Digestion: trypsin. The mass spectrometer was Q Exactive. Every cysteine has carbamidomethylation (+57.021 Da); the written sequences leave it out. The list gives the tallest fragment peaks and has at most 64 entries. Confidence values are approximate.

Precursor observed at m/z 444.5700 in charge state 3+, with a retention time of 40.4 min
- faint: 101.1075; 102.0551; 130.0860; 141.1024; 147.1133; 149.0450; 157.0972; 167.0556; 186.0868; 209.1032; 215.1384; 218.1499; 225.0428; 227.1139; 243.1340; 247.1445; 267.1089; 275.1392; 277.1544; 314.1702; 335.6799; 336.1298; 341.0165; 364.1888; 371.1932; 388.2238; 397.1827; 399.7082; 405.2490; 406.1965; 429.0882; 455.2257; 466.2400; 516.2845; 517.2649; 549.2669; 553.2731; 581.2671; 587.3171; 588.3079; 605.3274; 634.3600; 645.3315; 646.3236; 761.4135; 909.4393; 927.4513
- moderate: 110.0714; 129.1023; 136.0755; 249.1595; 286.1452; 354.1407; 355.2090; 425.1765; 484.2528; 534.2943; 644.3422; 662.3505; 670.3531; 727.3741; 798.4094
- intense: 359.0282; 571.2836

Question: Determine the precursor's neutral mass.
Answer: 1330.688 Da, which is the difference m/z − 1.00728 multiplied by 3.

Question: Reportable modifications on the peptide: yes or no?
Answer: Modifications to report: none.

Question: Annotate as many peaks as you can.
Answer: 147.1133 -> y1 +K | 218.1499 -> y2 +A | 355.2090 -> y3 +H | 484.2528 -> y4 +E | 571.2836 -> y5 +S | 286.1452 -> y5++ | 670.3531 -> y6 +V | 335.6799 -> y6++ | 727.3741 -> y7 +G | 364.1888 -> y7++ | 798.4094 -> y8 +A | 399.7082 -> y8++ | 927.4513 -> y9 +E | 405.2490 -> b3 +KYI | 534.2943 -> b4 +E | 605.3274 -> b5 +A | 662.3505 -> b6 +G | 761.4135 -> b7 +V | 129.1023 -> y1-H2O | 130.0860 -> y1-NH3 | 466.2400 -> y4-H2O | 553.2731 -> y5-H2O | 909.4393 -> y9-H2O | 455.2257 -> y9-H2O++ | 275.1392 -> b2-NH3 | 388.2238 -> b3-NH3 | 516.2845 -> b4-H2O | 517.2649 -> b4-NH3 | 587.3171 -> b5-H2O | 588.3079 -> b5-NH3 | 644.3422 -> b6-H2O | 549.2669 -> b10-NH3++ | 101.1075 -> a1 | 634.3600 -> a6 | 157.0972 -> GV internal | 209.1032 -> HA internal | 215.1384 -> IE-CO internal | 243.1340 -> IE internal | 249.1595 -> YI-CO internal | 267.1089 -> EH internal | 277.1544 -> YI internal | 314.1702 -> IEA internal | 336.1298 -> SEH-H2O internal | 354.1407 -> SEH internal | 371.1932 -> IEAG internal | 406.1965 -> YIE internal | 425.1765 -> SEHA internal | 102.0551 -> immonium E | 110.0714 -> immonium H | 136.0755 -> immonium Y

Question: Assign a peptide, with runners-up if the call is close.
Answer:
1) KYIEAGVSEHAK 0.99

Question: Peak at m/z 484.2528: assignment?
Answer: m/z 484.2528 is due to y4, that is, the last 4 residues (EHAK), charge 1+.

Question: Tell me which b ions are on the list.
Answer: b3, b4, b5, b6 and b7.

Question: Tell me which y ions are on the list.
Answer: y1, y2, y3, y4, y5, y6, y7, y8 and y9.